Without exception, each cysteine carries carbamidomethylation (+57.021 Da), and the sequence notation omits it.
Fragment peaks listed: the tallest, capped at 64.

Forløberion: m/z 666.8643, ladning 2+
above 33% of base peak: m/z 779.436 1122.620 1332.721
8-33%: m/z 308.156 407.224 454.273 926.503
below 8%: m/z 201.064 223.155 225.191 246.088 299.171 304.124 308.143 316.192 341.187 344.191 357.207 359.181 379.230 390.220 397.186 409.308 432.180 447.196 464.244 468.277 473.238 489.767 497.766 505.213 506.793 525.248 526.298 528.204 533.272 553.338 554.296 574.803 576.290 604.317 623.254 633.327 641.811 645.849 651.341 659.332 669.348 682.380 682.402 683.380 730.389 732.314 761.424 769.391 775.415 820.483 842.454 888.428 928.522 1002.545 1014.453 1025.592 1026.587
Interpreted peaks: 341.19 (y3), 454.27 (y4), 553.34 (y5), 682.38 (y6), 779.44 (y7), 390.22 (y7^2+), 926.50 (y8), 1025.59 (y9), 1122.62 (y10), 308.16 (b3), 407.22 (b4), 554.30 (b5), 651.34 (b6), 761.42 (y7-18), 633.33 (b6-18), 379.23 (a4), 526.30 (a5), 1332.72 (parent), 344.19 (int PVF), 473.24 (int VFPE)
Putative IDs:
1. (-17.03)-QVPVFPEVLGHK (prob. 99%)
Theoretical neutral mass: 1331.7238 Da
Backbone bonds with an ion: 8 of 11
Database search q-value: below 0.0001
Precursor neutral mass: 1331.714 Da
Residues the ladder does not order: Q1-V2, G10-K12

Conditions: The peptides come from proteins digested with trypsin.